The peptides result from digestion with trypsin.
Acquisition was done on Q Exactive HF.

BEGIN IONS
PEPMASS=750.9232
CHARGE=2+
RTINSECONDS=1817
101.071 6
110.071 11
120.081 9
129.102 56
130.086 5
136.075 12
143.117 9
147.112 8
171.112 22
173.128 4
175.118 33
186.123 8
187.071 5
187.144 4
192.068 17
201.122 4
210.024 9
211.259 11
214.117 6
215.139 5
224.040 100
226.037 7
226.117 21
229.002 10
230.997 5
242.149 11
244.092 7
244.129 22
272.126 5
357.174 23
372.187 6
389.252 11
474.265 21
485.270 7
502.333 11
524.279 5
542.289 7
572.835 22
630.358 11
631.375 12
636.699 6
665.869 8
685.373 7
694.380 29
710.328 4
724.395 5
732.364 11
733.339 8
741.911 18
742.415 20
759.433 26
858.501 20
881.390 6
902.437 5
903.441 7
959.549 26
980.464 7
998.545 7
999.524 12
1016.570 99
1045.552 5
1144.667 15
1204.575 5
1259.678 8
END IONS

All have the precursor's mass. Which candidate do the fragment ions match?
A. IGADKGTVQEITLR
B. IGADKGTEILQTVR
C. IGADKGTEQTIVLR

A, sequence IGADKGTVQEITLR. b and y ion matches: 19 for A, 16 for B and 15 for C.

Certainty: 0.99
Ion assignments: {"101.071": "immonium Q", "143.117": "a2", "171.112": "b2", "173.128": "internal TV-CO", "175.118": "y1", "186.123": "internal KG", "187.071": "internal AD", "187.144": "internal IT-CO", "201.122": "internal TV", "215.139": "internal IT", "242.149": "b3", "244.092": "internal GAD", "244.129": "internal DK", "357.174": "b4", "372.187": "internal GADK", "389.252": "y3", "485.270": "b5", "502.333": "y4", "524.279": "b6-H2O", "542.289": "b6", "572.835": "y10++", "631.375": "y5", "665.869": "y12++", "685.373": "y13-H2O++", "694.380": "y13++", "724.395": "b8-H2O", "741.911": "precursor-H2O++", "742.415": "b8", "759.433": "y6", "858.501": "y7", "959.549": "y8", "1016.570": "y9", "1144.667": "y10", "1259.678": "y11"}